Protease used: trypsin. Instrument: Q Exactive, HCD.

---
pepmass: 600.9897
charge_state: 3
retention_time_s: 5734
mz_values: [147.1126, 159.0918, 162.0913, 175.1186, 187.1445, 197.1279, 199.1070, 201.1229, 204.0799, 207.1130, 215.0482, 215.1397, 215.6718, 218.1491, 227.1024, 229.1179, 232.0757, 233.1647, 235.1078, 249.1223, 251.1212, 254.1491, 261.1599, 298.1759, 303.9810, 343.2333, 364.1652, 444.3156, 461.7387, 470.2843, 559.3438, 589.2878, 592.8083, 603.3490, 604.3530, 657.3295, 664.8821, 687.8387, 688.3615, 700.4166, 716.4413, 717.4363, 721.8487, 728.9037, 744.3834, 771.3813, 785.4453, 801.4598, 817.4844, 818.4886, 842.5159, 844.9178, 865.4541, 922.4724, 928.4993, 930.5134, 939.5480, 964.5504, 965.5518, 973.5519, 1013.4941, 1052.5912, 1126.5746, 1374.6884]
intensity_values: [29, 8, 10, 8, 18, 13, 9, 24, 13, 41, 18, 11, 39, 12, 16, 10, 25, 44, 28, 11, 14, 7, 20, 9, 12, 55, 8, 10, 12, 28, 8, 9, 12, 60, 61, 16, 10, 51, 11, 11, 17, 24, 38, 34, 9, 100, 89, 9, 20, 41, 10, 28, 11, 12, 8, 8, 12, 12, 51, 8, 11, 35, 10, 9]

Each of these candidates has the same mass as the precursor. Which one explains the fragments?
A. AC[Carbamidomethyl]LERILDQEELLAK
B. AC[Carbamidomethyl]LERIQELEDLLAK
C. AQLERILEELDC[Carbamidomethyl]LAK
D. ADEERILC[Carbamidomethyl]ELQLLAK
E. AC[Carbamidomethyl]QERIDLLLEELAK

AC[Carbamidomethyl]LERIQELEDLLAK (B).

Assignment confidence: 99%
Fragment annotation: 785.4453 = y13++, 728.9037 = y12++, 147.1126 = y1+, 232.0757 = b2+, 201.1229 = y2-NH3+, 204.0799 = a2+, 218.1491 = y2+, 865.4541 = y14++, 444.3156 = y4+, 930.5134 = y8+, 559.3438 = y5+
Looks chimeric with: FSFTLPYPVK, charge 2, m/z 599.83; its peaks: 235.1078 = b2+, 343.2333 = y3+, 603.3490 = y5+, 817.4844 = y7+, 964.5504 = y8+